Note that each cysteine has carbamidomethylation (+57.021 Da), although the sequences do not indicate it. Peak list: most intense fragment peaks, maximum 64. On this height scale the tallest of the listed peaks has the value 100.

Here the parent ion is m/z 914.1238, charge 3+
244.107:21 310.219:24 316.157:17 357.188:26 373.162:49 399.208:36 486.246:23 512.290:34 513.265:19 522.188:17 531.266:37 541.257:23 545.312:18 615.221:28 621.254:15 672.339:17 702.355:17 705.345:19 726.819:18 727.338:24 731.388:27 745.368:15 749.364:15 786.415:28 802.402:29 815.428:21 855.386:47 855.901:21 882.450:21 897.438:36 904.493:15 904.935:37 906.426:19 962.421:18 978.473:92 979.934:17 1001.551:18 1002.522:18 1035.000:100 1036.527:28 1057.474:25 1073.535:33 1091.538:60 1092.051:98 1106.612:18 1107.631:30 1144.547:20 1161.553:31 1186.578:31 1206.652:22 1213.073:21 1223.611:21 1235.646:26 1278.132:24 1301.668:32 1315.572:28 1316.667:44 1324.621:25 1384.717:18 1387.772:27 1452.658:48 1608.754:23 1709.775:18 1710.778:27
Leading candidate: SVEGWILFVTGVHEEATEEDIHDK
Probability correct: 0.90
Modifications: none
Chemical formula: C122H182N30O42
Bond coverage: 9 of 23
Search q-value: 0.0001
Protein match: RNA-binding protein 8A (RBM8A, Q9Y5S9)
Protein positions: 69-92
Species: Homo sapiens
Neutral mass: 2739.350 Da
Assignments:
512.290,y4
672.339,b6
726.819,y12++
855.386,y15++
904.935,y16++
1035.000,y18++
1057.474,y9
1091.538,y19++
1213.073,y21++
1315.572,y11
1709.775,y15
1710.778,y15 iso1

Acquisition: In terms of species, the sample is from Homo sapiens. Conditions of this sample: strain: HK-2; material: cells. Proteins were digested with trypsin. Fragmentation by HCD; spectra measured on Q Exactive.